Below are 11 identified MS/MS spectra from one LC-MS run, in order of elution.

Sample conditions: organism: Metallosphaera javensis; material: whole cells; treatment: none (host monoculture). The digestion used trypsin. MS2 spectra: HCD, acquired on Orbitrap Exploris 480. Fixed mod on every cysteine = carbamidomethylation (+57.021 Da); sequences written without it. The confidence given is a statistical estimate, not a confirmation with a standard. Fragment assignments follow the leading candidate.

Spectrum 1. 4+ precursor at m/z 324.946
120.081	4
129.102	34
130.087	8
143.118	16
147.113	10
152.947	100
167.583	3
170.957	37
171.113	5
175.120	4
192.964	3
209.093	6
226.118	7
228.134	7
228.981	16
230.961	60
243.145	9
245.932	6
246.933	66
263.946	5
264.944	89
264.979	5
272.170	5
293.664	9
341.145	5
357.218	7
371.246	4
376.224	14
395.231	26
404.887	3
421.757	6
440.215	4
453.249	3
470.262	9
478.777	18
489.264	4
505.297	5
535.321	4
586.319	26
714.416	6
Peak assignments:
147.113  y1 +K
489.264  y4 +ENV
586.319  y5 +P
293.664  y5(2+)
714.416  y6 +K
421.757  y7(2+) +K
478.777  y8(2+) +N
535.321  y9(2+) +I
357.218  y9(3+)
376.224  y10(3+) +G
395.231  y11(3+) +G
171.113  b2 +IG
228.134  b3 +G
129.102  y1-H2O
130.087  y1-NH3
470.262  y8-NH3(2+)
143.118  a2
341.145  PEN internal
440.215  PENV internal
Candidates:
#1 IGGINKKPENVK	99%
Order not fixed by the main ion series: E9-V11

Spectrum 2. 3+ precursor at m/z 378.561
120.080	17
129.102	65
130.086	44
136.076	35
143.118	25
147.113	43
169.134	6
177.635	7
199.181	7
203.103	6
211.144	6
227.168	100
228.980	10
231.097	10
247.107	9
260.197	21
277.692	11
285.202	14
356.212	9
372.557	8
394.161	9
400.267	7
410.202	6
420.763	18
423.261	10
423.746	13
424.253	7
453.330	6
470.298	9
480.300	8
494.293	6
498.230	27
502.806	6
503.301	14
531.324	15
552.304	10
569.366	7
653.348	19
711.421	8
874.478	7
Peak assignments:
147.113  y1 +K
260.197  y2 +L
423.261  y3 +Y
552.304  y4 +E
653.348  y5 +T
285.202  b2 +RK
711.421  b6
356.212  b6(2+)
874.478  b7 +Y
494.293  b8(2+) +L
129.102  y1-H2O
130.086  y1-NH3
372.557  precursor-H2O(3+)
394.161  TEY internal
136.076  Y immonium
Candidates:
#1 RKPVTEYLK	99%
Order not fixed by the main ion series: R1-K2, P3-V4

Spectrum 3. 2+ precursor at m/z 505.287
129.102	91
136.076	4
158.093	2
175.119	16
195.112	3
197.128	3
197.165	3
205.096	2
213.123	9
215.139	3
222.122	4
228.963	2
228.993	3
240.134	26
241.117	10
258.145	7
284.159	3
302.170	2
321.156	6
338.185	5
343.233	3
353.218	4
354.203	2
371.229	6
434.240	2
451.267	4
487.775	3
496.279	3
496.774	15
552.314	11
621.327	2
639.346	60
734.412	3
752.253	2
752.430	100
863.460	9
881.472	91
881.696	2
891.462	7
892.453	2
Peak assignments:
175.119  y1 +R
338.185  y2 +Y
451.267  y3 +L
552.314  y4 +T
639.346  y5 +S
752.430  y6 +I
881.472  y7 +E
258.145  b2 +KE
371.229  b3 +I
158.093  y1-NH3
321.156  y2-NH3
434.240  y3-NH3
863.460  y7-H2O
240.134  b2-H2O
241.117  b2-NH3
353.218  b3-H2O
354.203  b3-NH3
343.233  a3
496.279  precursor-H2O(2+)
496.774  precursor-NH3(2+)
197.128  TL-H2O internal
215.139  TL internal
284.159  IST-H2O internal
302.170  IST internal
136.076  Y immonium
Candidates:
#1 KEISTLYR	99%
Order not fixed by the main ion series: none

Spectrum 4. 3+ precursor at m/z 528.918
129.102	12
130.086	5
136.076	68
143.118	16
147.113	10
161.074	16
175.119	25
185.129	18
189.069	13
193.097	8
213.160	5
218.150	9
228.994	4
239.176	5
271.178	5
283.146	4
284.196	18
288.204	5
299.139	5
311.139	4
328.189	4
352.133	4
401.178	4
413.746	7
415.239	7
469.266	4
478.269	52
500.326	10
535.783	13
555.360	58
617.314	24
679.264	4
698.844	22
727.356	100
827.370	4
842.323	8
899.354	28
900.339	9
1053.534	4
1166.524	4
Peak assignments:
175.119  y1 +R
288.204  y2 +L
555.360  y5 +PAV
413.746  y7(2+) +RD
478.269  y8(2+) +E
535.783  y9(2+) +D
617.314  y10(2+) +Y
698.844  y11(2+) +Y
727.356  y12(2+) +G
189.069  b2 +MG
352.133  b3 +Y
271.178  y2-NH3
469.266  y8-H2O(2+)
1053.534  y9-NH3
161.074  a2
213.160  VL internal
284.196  AVL internal
401.178  DER internal
136.076  Y immonium
Candidates:
#1 MGYYDERDPAVLR	90%
Order not fixed by the main ion series: R7-D8, P9-V11

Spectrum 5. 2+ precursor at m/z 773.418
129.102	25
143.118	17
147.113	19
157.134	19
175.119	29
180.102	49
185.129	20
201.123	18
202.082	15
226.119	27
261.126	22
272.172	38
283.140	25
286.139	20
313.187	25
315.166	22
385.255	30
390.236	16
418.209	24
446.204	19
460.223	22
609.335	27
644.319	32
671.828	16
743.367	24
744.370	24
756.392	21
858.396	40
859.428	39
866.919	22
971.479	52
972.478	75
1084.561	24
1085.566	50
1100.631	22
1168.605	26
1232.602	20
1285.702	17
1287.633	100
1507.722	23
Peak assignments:
147.113  y1 +K
390.236  y4 +VSG
1100.631  y12
1285.702  y14 +NA
261.126  b2 +IM(ox)
446.204  b4 +NA
744.370  b8
129.102  y1-H2O
418.209  a4
Candidates:
#1 IM(ox)NAGALGAEVIVSGK	90%
Order not fixed by the main ion series: I1-M2, N3-A4, G5-G8, A9-I12, V13-G15
Apparently also in the isolation window: LAQM(ox)ILDNEDLPR, 2+, precursor 772.39. Ions: y1 175.119, b2 185.129, y2 272.172, b3 313.187, y3 385.255, b4 460.223, y6 743.367, y7 858.396, y8 971.479, y9 1084.561

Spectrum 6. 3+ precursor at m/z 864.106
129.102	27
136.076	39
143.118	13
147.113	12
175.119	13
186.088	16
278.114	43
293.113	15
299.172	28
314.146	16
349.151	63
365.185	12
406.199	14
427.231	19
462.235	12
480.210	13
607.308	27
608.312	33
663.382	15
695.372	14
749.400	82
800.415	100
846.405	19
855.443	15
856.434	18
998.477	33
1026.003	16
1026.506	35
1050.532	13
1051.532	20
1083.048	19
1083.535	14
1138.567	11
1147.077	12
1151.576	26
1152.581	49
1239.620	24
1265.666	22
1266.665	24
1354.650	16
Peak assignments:
147.113  y1 +K
998.477  y8
1239.620  y10 +QI
1354.650  y11 +D
1026.003  y16(2+)
299.172  b3 +IGQ
427.231  b4 +Q
129.102  y1-H2O
143.118  a2
136.076  Y immonium
1026.506  y16(2+)+i
Candidates:
#1 IGQQIYELYKDQITTDYEKNK	90%
Order not fixed by the main ion series: I1-Q3, Y6-K10, Q12-I13, T14-N20

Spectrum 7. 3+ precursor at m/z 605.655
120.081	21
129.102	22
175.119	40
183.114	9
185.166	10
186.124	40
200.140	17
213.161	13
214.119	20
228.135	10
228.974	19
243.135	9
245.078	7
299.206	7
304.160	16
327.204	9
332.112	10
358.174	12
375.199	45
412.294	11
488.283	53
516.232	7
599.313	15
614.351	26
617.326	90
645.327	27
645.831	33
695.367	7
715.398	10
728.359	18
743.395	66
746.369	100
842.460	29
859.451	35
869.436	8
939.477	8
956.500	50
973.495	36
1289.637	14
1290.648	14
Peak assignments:
175.119  y1 +R
304.160  y2 +E
375.199  y3 +A
488.283  y4 +L
617.326  y5 +E
746.369  y6 +E
859.451  y7 +L
973.495  y8 +N
299.206  b3 +KVA
412.294  b4 +L
614.351  b6 +SD
743.395  b7 +E
842.460  b8 +V
956.500  b9 +N
358.174  y3-NH3
599.313  y5-H2O
728.359  y6-H2O
939.477  b9-NH3
715.398  a7
186.124  VN-CO internal
200.140  NL-CO internal
214.119  VN internal
228.135  NL internal
243.135  LE internal
245.078  DE internal
327.204  VNL internal
332.112  SDE internal
Candidates:
#1 KVALSDEVNLEELAER	99%
Order not fixed by the main ion series: K1-A3, S5-D6

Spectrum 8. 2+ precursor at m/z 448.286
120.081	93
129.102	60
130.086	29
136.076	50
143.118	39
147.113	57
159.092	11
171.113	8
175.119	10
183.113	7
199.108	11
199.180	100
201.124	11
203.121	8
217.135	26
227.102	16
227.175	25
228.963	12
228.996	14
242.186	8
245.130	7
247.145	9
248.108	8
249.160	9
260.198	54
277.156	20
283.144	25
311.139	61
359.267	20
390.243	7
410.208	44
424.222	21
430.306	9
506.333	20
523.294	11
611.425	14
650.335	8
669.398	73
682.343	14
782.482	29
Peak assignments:
147.113  y1 +K
260.198  y2 +L
359.267  y3 +V
506.333  y4 +F
669.398  y5 +Y
782.482  y6 +L
227.175  b2 +LL
390.243  b3 +Y
129.102  y1-H2O
130.086  y1-NH3
242.186  y2-H2O
199.180  a2
247.145  FV internal
249.160  LY-CO internal
277.156  LY internal
283.144  YF-CO internal
311.139  YF internal
410.208  YFV internal
424.222  LYF internal
523.294  LYFV internal
120.081  F immonium
136.076  Y immonium
Candidates:
#1 LLYFVLK	99%
Order not fixed by the main ion series: none

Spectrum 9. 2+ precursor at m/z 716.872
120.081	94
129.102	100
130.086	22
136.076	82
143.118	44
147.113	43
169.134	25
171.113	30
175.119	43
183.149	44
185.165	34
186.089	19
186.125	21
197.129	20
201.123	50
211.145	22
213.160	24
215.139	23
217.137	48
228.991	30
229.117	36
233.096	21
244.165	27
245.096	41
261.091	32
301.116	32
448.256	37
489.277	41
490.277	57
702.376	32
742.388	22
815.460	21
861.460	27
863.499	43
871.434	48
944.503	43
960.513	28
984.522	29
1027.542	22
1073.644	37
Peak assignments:
175.119  y1 +R
702.376  y6
815.460  y7 +I
944.503  y8 +E
229.117  b2 +VE
1027.542  y9-CH4SO
201.123  a2
Candidates:
#1 VELM(ox)EIEEVIGR	90%
Order not fixed by the main ion series: V1-E2, L3-M4, E7-G11

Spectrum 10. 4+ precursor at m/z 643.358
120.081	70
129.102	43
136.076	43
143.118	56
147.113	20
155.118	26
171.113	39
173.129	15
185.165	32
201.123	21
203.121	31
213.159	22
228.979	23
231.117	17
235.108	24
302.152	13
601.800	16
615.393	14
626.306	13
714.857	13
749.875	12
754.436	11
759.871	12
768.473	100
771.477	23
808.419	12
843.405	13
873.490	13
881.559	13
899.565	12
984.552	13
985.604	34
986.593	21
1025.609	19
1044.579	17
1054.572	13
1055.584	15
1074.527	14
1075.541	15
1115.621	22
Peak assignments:
147.113  y1 +K
615.393  y6
771.477  y8 +GV
1074.527  b9
601.800  b10(2+) +Q
808.419  b15(2+)
129.102  y1-H2O
754.436  y8-NH3
714.857  b13-NH3(2+)
749.875  b14-H2O(2+)
120.081  F immonium
136.076  Y immonium
Candidates:
#1 KGYDHVNFLQVGSAVALGVALGLNK	90%
Order not fixed by the main ion series: K1-L9, V11-V15, A16-L17, G18-V19, A20-N24

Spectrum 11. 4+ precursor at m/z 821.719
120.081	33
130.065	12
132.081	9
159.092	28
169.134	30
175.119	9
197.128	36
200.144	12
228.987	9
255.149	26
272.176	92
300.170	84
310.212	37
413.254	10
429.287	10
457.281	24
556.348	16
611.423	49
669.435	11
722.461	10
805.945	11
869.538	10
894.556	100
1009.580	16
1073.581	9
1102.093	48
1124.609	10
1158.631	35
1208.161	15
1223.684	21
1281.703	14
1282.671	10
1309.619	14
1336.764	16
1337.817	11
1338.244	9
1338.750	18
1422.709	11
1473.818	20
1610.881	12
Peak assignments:
175.119  y1 +R
611.423  y5
894.556  y7 +PW
1009.580  y8 +D
1124.609  y9 +D
1223.684  y10 +V
1336.764  y11 +I
1473.818  y12 +H
1610.881  y13 +H
805.945  y13(2+)
1073.581  y18(2+)
1102.093  y19(2+) +G
1158.631  y20(2+) +L
1208.161  y21(2+) +V
1281.703  y22(2+) +F
1338.244  y23(2+) +L
300.170  b2 +WL
413.254  b3 +I
722.461  b6 +PVL
869.538  b7 +F
272.176  a2
169.134  PV-CO internal
197.128  PV internal
310.212  IPV internal
457.281  PVLF internal
556.348  PVLFV internal
669.435  PVLFVL internal
120.081  F immonium
159.092  W immonium
1338.750  y23(2+)+i
Candidates:
#1 WLIPVLFVLGSSVYVHHIVDDPWPLILR	99%
Order not fixed by the main ion series: W1-L2, P4-V5, S11-V15, P22-W23, P24-L27